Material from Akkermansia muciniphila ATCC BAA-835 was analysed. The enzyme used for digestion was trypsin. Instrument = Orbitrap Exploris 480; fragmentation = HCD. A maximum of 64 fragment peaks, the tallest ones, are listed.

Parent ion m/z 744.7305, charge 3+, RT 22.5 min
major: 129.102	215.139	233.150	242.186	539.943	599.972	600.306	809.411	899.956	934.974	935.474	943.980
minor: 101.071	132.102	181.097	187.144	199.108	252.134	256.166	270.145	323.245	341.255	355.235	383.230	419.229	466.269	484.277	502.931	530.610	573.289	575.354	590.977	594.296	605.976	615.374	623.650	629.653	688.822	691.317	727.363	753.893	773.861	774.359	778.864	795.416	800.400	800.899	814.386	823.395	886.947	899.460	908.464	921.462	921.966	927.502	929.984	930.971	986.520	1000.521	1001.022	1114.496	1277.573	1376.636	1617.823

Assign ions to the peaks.
132.102 y(1) +L, 233.150 y(2) +T, 615.374 y(6), 242.186 b(2) +LK, 341.255 b(3) +V, 575.354 b(5) +YA, 927.502 b(9), 1617.823 b(15), 809.411 b(15)^2, 908.464 b(17)^2 +PT, 943.980 b(18)^2 +A, 1000.521 b(19)^2 +I, 215.139 y(2)-H2O, 323.245 b(3)-H2O, 800.400 b(15)-H2O^2, 899.460 b(17)-H2O^2, 934.974 b(18)-H2O^2, 935.474 b(18)-NH3^2, 181.097 int(PT-H2O), 199.108 int(PT), 252.134 int(PTA-H2O), 270.145 int(PTA), 383.230 int(PTAI), 484.277 int(PTAIT), 691.317 int(PHEAQQ), 101.071 imm Q, 899.956 b(17)-H2O^2 isotope, 1001.022 b(19)^2 isotope

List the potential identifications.
LKVYAGASHPHEAQQPTAITL
Match confidence: 99%

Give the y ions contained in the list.
y1, y2 and y6.

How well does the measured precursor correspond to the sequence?
Error -0.1 ppm vs. calculated m/z 744.7306.

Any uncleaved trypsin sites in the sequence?
After K2; 1 in total.

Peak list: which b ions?
b2, b3, b5, b9, b15, b17, b18 and b19.